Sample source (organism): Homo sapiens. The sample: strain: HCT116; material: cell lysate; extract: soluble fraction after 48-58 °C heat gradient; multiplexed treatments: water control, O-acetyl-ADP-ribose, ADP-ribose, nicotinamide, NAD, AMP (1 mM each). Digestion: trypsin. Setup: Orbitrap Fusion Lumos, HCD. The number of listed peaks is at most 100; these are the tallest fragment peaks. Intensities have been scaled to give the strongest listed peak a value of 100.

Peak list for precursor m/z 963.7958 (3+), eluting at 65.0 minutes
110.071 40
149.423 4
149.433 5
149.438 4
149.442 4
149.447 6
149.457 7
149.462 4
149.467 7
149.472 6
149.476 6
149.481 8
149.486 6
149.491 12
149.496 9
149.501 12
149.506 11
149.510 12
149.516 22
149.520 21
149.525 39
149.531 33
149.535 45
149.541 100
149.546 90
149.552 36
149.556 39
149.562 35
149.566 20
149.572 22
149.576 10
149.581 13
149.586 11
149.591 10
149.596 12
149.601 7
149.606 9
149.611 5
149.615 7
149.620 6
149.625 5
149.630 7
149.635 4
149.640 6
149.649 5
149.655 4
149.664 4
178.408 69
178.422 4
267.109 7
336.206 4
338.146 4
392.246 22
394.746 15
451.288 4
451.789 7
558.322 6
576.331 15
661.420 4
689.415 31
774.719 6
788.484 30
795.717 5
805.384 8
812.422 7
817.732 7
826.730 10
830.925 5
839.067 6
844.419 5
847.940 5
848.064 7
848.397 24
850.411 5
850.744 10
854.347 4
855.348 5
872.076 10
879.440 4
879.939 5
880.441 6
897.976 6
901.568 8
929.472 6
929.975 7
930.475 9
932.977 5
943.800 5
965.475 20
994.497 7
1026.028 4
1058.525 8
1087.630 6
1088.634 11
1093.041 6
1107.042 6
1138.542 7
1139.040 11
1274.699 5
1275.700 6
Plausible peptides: {"(tmtpro)-SPSIVLADADM(ox)EHAVEQC(cam)HEALF": "favoured"}
Marked peaks:
imm(H) 110.071
b1 392.246
b3-H2O 558.322
b3 576.331
a4 661.420
b4 689.415
b5 788.484
b14 2+ 879.440
b14 2+ M+1 879.939
b14 2+ M+2 880.441
b6 901.568
b8 1087.630